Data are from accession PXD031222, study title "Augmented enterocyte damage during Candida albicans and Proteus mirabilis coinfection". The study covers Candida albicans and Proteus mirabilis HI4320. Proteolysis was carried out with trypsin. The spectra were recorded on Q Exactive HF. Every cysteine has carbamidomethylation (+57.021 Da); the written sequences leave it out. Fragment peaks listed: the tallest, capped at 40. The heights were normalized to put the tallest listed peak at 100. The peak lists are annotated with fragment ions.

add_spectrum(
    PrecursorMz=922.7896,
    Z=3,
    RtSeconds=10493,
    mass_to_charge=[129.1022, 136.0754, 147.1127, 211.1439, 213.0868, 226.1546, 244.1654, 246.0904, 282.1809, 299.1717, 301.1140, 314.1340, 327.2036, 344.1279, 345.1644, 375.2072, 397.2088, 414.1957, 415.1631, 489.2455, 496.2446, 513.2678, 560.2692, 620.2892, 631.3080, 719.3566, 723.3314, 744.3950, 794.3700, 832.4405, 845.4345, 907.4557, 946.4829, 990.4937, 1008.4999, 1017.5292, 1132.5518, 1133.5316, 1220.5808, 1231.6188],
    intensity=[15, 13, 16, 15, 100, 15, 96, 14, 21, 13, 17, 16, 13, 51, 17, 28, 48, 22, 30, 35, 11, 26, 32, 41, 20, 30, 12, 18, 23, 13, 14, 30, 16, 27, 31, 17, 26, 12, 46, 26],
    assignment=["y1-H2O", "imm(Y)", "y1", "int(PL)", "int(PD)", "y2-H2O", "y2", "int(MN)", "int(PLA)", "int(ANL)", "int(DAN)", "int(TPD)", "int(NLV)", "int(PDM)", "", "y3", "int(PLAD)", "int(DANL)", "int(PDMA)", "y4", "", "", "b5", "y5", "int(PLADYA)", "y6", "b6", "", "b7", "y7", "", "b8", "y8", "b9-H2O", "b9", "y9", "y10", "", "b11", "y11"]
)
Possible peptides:
* YPLADYALTPDMAIVDANLVMNMPK (0.99)
Modifications: none
Molecular formula: C124H196N28O37S3
Monoisotopic mass: 2765.3478 Da
Matched intensity: 91%
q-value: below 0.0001
Order taken from the database: Y1-D5, P10-D11, M12-I14